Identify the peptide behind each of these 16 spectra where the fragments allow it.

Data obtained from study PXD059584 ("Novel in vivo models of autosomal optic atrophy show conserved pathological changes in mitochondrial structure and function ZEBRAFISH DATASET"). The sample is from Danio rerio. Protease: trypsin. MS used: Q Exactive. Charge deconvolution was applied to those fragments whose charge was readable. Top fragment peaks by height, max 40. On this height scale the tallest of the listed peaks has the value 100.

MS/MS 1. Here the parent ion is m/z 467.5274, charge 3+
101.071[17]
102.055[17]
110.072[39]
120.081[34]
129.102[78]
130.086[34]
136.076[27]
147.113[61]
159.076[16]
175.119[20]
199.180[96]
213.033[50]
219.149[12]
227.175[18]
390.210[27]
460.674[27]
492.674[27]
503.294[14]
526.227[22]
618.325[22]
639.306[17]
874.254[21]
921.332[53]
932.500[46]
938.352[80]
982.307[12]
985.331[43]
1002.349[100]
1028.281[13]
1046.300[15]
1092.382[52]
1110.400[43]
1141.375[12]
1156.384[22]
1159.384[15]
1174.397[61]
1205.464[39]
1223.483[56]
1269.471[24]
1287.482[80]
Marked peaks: {"y1": 147.113, "y9": 1002.349, "y11": 1174.397, "y12": 1287.482, "b2": 227.175, "y1-H2O": 129.102, "y1-NH3": 130.086, "y9-CH4SO": 938.352, "y9-NH3": 985.331, "y9-H2O++": 492.674, "y11-CH4SO": 1110.400, "y11-H2O": 1156.384, "y12-CH4SO": 1223.483, "y12-H2O": 1269.471, "a2": 199.180}
Proposed sequence: ILGDPSADDM(ox)ANK with a calcium ion in place of two protons (+37.947 Da) (unlocalised)
Conf.: unlikely, 35%

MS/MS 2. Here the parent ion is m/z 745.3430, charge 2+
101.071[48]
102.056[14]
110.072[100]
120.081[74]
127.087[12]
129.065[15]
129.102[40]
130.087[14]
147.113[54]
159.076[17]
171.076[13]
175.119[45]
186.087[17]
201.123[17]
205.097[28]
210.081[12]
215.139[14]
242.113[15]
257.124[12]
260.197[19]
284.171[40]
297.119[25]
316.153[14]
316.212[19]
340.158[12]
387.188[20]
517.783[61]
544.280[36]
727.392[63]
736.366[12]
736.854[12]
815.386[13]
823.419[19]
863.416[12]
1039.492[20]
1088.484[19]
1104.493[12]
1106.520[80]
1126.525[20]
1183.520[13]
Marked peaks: {"y1": 147.113, "y2": 260.197, "y9": 823.419, "y11": 1039.492, "y12": 1126.525, "b2": 205.097, "y1-H2O": 129.102, "y1-NH3": 130.087, "F immonium": 120.081}
Proposed sequence: FGTGSTDSSSSSAGLK as its M+1 isotope
Conf.: probable, 90%

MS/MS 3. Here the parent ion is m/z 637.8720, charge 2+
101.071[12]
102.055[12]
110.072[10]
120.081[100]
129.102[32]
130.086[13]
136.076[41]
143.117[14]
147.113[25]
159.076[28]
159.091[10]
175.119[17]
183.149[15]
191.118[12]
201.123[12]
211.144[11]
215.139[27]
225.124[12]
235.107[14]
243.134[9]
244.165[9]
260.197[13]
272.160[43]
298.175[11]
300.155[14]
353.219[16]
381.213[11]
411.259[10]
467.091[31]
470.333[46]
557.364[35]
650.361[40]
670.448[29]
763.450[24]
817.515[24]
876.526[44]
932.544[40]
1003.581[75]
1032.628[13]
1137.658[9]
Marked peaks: {"y1": 147.113, "y2": 260.197, "y4": 470.333, "y5": 557.364, "y6": 670.448, "y7": 817.515, "y8": 932.544, "y9": 1003.581, "b2": 159.076, "b3": 272.160, "y1-H2O": 129.102, "y1-NH3": 130.086, "a3": 244.165, "int PI-CO": 183.149, "int IS": 201.123, "int PI": 211.144, "int ISP": 298.175, "int IAD": 300.155, "int ISPI": 411.259, "F immonium": 120.081}
Proposed sequence: TGIADFISPILK
Conf.: probable, 90%

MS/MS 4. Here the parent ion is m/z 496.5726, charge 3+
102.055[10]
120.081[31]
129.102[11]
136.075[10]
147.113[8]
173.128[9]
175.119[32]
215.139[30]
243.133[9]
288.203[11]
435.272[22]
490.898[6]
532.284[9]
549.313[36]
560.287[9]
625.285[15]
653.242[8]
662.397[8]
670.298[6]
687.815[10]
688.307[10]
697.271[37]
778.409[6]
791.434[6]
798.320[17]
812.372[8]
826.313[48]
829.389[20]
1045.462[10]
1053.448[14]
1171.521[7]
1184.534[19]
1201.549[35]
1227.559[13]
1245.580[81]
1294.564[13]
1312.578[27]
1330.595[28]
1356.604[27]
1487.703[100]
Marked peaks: {"y1": 175.119, "y2": 288.203, "y3": 435.272, "y4": 549.313, "y5": 662.397, "y6": 791.434, "y8": 1045.462, "y10": 1245.580, "y11++": 687.815, "b2": 243.133, "b6": 697.271, "b7": 826.313, "b9": 1053.448, "y4-NH3": 532.284, "y10-H2O": 1227.559, "y11-H2O": 1356.604, "a2": 215.139, "a7": 798.320, "prec-NH3+++": 490.898, "prec": 1487.703, "E immonium": 102.055, "F immonium": 120.081}
Proposed sequence: LESLTDEINFLR and a calcium ion in place of two protons (+37.947 Da), position not fixed by the fragments
Conf.: probable, 90%

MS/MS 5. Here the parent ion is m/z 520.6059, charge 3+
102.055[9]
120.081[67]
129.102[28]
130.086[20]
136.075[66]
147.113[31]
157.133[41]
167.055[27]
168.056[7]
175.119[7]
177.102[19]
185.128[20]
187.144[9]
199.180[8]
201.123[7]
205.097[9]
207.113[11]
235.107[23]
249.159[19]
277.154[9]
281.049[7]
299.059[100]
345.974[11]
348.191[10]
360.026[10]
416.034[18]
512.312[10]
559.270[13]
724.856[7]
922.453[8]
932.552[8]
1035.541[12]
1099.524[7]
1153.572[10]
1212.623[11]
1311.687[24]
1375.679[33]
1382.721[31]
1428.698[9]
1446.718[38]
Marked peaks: {"y1": 147.113, "y10": 1099.524, "y11": 1212.623, "y12": 1375.679, "y13": 1446.718, "b2": 185.128, "b3": 348.191, "b11": 1153.572, "y1-H2O": 129.102, "y1-NH3": 130.086, "y9-CH4SO": 922.453, "y10-CH4SO": 1035.541, "y12-CH4SO": 1311.687, "y13-CH4SO": 1382.721, "y13-H2O": 1428.698, "a2": 157.133, "Y immonium": 136.075}
Proposed sequence: IAYLLGLNSADM(ox)LK plus a sodium ion in place of a proton (+21.982 Da), site not determined
Conf.: possible, 40%

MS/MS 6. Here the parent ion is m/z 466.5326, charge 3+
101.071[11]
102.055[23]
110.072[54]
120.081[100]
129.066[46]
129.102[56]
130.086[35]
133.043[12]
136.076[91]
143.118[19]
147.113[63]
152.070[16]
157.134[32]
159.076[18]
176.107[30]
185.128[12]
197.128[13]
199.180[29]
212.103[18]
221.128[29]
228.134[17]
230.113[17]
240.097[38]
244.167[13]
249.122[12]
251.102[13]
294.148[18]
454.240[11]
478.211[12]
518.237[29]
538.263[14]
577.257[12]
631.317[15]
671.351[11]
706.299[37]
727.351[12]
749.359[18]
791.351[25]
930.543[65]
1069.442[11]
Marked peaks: {"y1": 147.113, "y2": 294.148, "y4": 518.237, "y5": 631.317, "y6": 791.351, "y8": 1069.442, "y1-H2O": 129.102, "y1-NH3": 130.086, "y4-CH4SO": 454.240, "y6-CH4SO": 727.351, "b2-H2O": 240.097, "a1": 102.055, "a2": 230.113, "Q immonium": 101.071, "H immonium": 110.072, "C(cam) immonium": 133.043, "Y immonium": 136.076}
Proposed sequence: EQADYC(cam)ISHM(ox)K
Conf.: confident, 98%

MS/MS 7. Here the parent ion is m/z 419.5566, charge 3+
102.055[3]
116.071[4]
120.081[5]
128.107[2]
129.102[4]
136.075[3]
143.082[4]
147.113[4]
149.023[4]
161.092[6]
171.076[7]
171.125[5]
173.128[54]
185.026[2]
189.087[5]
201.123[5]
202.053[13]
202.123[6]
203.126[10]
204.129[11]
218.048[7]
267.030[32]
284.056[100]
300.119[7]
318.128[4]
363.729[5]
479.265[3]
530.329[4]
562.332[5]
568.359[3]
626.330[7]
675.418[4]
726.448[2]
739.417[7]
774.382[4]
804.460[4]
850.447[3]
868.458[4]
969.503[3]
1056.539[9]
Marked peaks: {"y1": 147.113, "y3": 479.265, "y4": 626.330, "y5": 739.417, "y6": 868.458, "y7": 969.503, "y8": 1056.539, "b2": 201.123, "y1-H2O": 129.102, "y4-CH4SO": 562.332, "y5-CH4SO": 675.418, "y6-CH4SO": 804.460, "y6-H2O": 850.447, "a2": 173.128, "int STE-H2O": 300.119, "int STE": 318.128, "E immonium": 102.055, "F immonium": 120.081}
Proposed sequence: SLSTEIFK(cam)M(ox)K
Conf.: unlikely, 35%
Other possibilities: SLSTELFK(cam)M(ox)K [unlikely, 35%]

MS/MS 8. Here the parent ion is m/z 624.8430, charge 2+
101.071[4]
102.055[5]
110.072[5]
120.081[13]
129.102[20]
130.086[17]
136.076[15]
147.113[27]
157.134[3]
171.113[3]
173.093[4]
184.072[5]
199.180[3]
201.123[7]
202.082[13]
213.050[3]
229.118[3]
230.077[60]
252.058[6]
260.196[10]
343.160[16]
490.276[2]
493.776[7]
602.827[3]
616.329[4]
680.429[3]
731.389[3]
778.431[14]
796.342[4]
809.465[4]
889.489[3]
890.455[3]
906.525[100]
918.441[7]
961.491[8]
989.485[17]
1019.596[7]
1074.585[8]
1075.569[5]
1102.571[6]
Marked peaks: {"y1": 147.113, "y2": 260.196, "y7": 809.465, "y8": 906.525, "y9": 1019.596, "b2": 230.077, "b3": 343.160, "b8": 918.441, "b9": 989.485, "b10": 1102.571, "y1-H2O": 129.102, "y1-NH3": 130.086, "y8-NH3": 889.489, "b2-NH3": 213.050, "a2": 202.082, "a8": 890.455, "a9": 961.491, "prec-NH3++": 616.329, "int DI-CO": 201.123, "int DI": 229.118}
Proposed sequence: NDIPEITLALK plus a sodium ion in place of a proton (+21.982 Da), site not determined
Conf.: probable, 90%

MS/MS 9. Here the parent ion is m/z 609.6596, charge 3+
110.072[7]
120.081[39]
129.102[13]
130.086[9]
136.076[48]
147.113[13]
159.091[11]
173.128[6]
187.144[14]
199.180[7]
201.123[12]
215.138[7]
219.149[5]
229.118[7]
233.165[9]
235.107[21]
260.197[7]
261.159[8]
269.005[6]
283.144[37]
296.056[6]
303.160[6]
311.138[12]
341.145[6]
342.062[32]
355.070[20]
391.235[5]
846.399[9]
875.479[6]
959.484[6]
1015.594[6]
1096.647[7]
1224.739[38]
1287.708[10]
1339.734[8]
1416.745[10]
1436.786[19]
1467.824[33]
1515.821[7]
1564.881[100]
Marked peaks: {"y1": 147.113, "y2": 260.197, "y3++": 187.144, "y9": 1015.594, "y12": 1287.708, "y13": 1416.745, "y14": 1515.821, "b2": 311.138, "y1-H2O": 129.102, "y1-NH3": 130.086, "a2": 283.144, "H immonium": 110.072, "F immonium": 120.081, "Y immonium": 136.076}
Proposed sequence: YFVESNAGFHSLTILK as its M+1 isotope
Conf.: likely, 80%

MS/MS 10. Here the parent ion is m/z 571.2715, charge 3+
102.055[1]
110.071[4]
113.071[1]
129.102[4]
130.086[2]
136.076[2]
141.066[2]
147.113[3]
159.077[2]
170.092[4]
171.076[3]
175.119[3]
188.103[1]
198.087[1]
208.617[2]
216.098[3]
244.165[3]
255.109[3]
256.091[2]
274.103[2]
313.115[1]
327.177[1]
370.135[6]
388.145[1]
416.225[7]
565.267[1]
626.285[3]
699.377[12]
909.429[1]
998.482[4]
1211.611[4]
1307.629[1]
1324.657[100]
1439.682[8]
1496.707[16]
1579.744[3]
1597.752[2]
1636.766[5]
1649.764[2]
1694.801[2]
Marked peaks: {"y1": 175.119, "y4": 416.225, "y4++": 208.617, "y7": 699.377, "y10": 998.482, "y12": 1211.611, "y13": 1324.657, "y14": 1439.682, "y15": 1496.707, "y16": 1597.752, "b3": 216.098, "b5": 388.145, "y13-NH3": 1307.629, "y16-H2O": 1579.744, "y17-H2O": 1636.766, "b3-H2O": 198.087, "b4-H2O": 255.109, "b5-H2O": 370.135, "a3": 188.103, "prec-H2O+++": 565.267, "int GT-H2O": 141.066, "int GT": 159.077, "int P(ox)G": 171.076, "int TGD-H2O": 256.091, "int TGD": 274.103, "int P(ox)GR": 327.177, "int P(ox)GRP(ox)GE": 626.285, "E immonium": 102.055}
Proposed sequence: GGTGDP(ox)GRP(ox)GEP(ox)GLP(ox)GAR
Conf.: likely, 75%

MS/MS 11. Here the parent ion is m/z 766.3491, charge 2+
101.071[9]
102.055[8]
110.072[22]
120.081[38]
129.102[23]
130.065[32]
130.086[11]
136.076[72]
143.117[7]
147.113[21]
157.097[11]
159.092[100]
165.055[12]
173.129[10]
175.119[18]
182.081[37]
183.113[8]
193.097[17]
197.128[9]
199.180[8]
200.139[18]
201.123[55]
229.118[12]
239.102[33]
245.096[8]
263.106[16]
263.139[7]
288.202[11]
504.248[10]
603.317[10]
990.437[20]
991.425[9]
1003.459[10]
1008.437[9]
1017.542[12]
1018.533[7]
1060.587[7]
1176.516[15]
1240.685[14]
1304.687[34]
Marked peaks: {"y1": 182.081, "y2": 239.102, "b2": 157.097, "b5": 504.248, "b6": 603.317, "b10-H2O": 990.437, "b11-H2O": 1176.516, "a2": 129.102, "int SI-CO": 173.129, "int SI-H2O": 183.113, "int SI": 201.123, "Y immonium": 136.076, "W immonium": 159.092}
Proposed sequence: VGSIM(ox)VSC(cam)GTWVGY
Conf.: probable, 90%

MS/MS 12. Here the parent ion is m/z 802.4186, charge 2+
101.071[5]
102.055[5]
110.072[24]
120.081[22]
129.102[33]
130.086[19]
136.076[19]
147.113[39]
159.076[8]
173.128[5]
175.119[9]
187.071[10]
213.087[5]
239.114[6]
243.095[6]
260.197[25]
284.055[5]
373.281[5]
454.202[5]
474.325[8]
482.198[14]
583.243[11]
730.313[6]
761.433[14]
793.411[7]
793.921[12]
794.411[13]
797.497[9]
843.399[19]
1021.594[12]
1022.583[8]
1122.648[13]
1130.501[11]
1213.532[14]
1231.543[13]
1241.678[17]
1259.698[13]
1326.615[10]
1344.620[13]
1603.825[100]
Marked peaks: {"y1": 147.113, "y2": 260.197, "y3": 373.281, "y4": 474.325, "y7": 761.433, "y9": 1021.594, "y10": 1122.648, "y11": 1259.698, "b2": 187.071, "b5": 482.198, "b6": 583.243, "b7": 730.313, "b8": 843.399, "b11": 1130.501, "b12": 1231.543, "b13": 1344.620, "y1-H2O": 129.102, "y1-NH3": 130.086, "y11-H2O": 1241.678, "b12-H2O": 1213.532, "b13-H2O": 1326.615, "a2": 159.076, "a5": 454.202, "prec-H2O++": 793.411, "prec-NH3++": 793.921, "prec": 1603.825, "int TH": 239.114, "E immonium": 102.055, "H immonium": 110.072, "F immonium": 120.081}
Proposed sequence: GEGTHTFISAETLIK
Conf.: likely, 75%

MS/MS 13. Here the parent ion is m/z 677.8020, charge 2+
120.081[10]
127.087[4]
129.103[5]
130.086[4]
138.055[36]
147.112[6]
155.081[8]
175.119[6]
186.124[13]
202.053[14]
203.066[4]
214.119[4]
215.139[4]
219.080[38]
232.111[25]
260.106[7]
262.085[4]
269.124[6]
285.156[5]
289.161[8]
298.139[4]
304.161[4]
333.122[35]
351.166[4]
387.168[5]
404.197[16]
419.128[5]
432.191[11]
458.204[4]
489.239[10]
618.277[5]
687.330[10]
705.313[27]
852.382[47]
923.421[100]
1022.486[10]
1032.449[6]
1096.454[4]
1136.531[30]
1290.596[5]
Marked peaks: {"y1": 175.119, "y3": 289.161, "y5": 489.239, "y6": 618.277, "y7": 705.313, "y8": 852.382, "y9": 923.421, "y10": 1022.486, "y11": 1136.531, "b2": 219.080, "b3": 333.122, "b4": 432.191, "b2-CH4SO": 155.081, "b3-CH4SO": 269.124, "a4": 404.197, "int NV-CO": 186.124, "int NV": 214.119, "int M(ox)N": 262.085, "int NVA": 285.156, "F immonium": 120.081}
Proposed sequence: AM(ox)NVAFSEAEGGR
Conf.: probable, 90%

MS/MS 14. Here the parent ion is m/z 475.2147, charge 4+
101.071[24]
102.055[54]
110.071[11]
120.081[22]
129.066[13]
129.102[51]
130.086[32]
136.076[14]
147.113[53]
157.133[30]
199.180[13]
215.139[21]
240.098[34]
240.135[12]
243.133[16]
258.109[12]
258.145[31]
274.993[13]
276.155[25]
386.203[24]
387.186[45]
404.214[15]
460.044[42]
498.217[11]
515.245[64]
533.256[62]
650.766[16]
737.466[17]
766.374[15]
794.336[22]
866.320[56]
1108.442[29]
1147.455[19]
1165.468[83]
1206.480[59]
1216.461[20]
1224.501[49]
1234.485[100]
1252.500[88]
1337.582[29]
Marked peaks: {"y1": 147.113, "y2": 276.155, "y3": 404.214, "y4": 533.256, "y11++": 650.766, "b2": 243.133, "b7": 866.320, "b9": 1108.442, "b10": 1165.468, "b11": 1252.500, "y1-H2O": 129.102, "y1-NH3": 130.086, "y2-H2O": 258.145, "y3-H2O": 386.203, "y3-NH3": 387.186, "y4-H2O": 515.245, "b10-H2O": 1147.455, "b11-H2O": 1234.485, "a2": 215.139, "a11": 1224.501, "int EQ-H2O": 240.098, "int EQ": 258.109, "Q immonium": 101.071, "E immonium": 102.055}
Proposed sequence: LEQQVDDLEGSLEQEK, carrying a calcium ion in place of two protons (+37.947 Da) at an undetermined site
Conf.: probable, 90%

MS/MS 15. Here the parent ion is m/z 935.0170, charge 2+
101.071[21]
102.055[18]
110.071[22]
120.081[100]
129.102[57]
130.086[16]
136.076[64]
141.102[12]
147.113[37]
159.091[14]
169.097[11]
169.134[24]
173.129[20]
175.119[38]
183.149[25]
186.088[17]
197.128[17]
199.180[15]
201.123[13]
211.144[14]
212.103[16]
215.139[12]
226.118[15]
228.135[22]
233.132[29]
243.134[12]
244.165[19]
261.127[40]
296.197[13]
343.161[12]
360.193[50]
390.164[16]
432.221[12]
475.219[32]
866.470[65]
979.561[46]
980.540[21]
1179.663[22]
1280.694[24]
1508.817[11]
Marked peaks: {"y1": 175.119, "y8": 866.470, "y9": 979.561, "y11": 1179.663, "y12": 1280.694, "y14": 1508.817, "b2": 261.127, "b3": 360.193, "b4": 475.219, "b2-CH4SO": 197.128, "b3-CH4SO": 296.197, "a2": 233.132, "int TV-CO": 173.129, "int TV": 201.123, "int IT": 215.139, "F immonium": 120.081}
Proposed sequence: M(ox)LVDITTVIGSSSLFIR as its M+1 isotope
Conf.: probable, 90%

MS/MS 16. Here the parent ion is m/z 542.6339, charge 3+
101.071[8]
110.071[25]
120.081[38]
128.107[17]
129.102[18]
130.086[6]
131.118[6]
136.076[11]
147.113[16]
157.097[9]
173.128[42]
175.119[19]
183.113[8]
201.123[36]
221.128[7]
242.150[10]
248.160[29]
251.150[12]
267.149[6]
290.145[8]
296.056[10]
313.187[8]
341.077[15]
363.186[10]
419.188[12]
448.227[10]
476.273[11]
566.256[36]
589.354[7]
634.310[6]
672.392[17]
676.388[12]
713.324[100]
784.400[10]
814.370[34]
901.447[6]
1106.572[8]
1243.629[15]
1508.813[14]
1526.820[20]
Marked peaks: {"y1": 147.113, "y2": 248.160, "y3": 363.186, "y4": 476.273, "y5": 589.354, "y6": 676.388, "y10": 1106.572, "y11": 1243.629, "y14": 1526.820, "b2": 157.097, "y1-NH3": 130.086, "y14-H2O": 1508.813, "a2": 129.102, "Q immonium": 101.071, "H immonium": 110.071}
Proposed sequence: VGLLHSQNTSLIN(deam)TK
Conf.: possible, 50%
Other possibilities: VGLLHSQNTSLLN(deam)TK [possible, 50%]